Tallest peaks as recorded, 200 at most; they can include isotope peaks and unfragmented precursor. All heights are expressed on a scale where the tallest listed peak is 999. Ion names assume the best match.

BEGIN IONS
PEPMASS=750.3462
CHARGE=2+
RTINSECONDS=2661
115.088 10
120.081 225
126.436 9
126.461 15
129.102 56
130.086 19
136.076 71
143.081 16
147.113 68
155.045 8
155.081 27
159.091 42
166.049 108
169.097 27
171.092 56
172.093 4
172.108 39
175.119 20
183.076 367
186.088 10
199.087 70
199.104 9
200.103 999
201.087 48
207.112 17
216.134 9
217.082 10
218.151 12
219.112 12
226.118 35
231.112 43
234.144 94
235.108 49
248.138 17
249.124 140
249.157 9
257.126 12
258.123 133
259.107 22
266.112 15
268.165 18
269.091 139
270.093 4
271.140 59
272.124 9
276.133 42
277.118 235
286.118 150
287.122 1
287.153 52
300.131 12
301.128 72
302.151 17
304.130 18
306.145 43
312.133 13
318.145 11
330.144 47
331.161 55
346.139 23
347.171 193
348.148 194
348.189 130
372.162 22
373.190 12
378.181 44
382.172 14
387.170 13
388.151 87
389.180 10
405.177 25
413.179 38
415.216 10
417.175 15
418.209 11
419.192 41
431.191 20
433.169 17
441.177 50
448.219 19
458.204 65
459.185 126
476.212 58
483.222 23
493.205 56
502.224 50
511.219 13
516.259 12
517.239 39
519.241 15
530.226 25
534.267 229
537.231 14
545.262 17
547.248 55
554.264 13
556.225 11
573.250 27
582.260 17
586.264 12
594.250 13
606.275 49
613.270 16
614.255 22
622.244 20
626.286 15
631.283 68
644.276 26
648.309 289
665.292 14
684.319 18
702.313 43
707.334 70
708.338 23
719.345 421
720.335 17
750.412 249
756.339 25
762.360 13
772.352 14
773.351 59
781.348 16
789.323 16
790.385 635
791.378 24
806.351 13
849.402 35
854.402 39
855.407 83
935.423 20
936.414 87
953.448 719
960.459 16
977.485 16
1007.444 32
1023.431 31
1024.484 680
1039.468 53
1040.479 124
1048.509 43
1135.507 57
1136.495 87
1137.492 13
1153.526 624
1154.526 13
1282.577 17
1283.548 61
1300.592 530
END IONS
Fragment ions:
- y1, 147.113
- y2, 234.144
- y3, 348.189
- y4, 534.267
- y5, 648.309
- y6, 719.345
- y7, 790.385
- y8, 953.448
- y9, 1024.484
- y10, 1153.526
- y11, 1300.592
- b2, 200.103
- b3, 347.171
- b4, 476.212
- b5, 547.248
- b7, 781.348
- y1-H2O, 129.102
- y1-NH3, 130.086
- y2-H2O, 216.134
- y3-NH3, 331.161
- y4-H2O, 516.259
- y4-NH3, 517.239
- y5-NH3, 631.283
- y7-NH3, 773.351
- y8-NH3, 936.414
- y10-H2O, 1135.507
- y10-NH3, 1136.495
- y11-H2O, 1282.577
- b2-NH3, 183.076
- b3-NH3, 330.144
- b4-H2O, 458.204
- b4-NH3, 459.185
- b5-NH3, 530.226
- a2, 172.108
- a4, 448.219
- internal AA-CO, 115.088
- internal AA, 143.081
- internal AN, 186.088
- internal EA, 201.087
- internal AY-CO, 207.112
- internal AY, 235.108
- internal QF-CO, 248.138
- internal FE-CO, 249.124
- internal AAN, 257.126
- internal FE-H2O, 259.107
- internal QF, 276.133
- internal FE, 277.118
- internal NW, 301.128
- internal AYA, 306.145
- internal QFE, 405.177
- internal FEAY, 511.219
- immonium F, 120.081
- immonium Y, 136.076
- immonium W, 159.091
- y10-NH3 M+1, 1137.492
- y10 M+1, 1154.526
Putative IDs:
1) AQFEAYAANWNSK, probability 99%
Modified residues: none | Chemical formula: C68H94N18O21 | Calculated monoisotopic mass: 1498.6841 Da | Precursor mass error: -4.2 ppm | Cleavages seen: 11 of 12 | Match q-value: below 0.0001 | Protein match: Exo-1,4-beta-D-glucosaminidase (SMACR_05835, A0A8S8ZJT7) | Protein positions: 625-637 | Protein's organism: Sordaria macrospora | Order not shown by the fragments: A1-Q2

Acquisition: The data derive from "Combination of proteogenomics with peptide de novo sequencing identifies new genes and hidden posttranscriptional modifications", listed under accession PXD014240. The sample was obtained from Sordaria macrospora. Sample details: strain: R19027 (wild type); genotype: wild type; genome: PRJNA391581; material: mycelium; time: 7 days; medium: BMM liquid medium; method: trypsin digestion, pH 8. Peptides were produced with trypsin as the protease.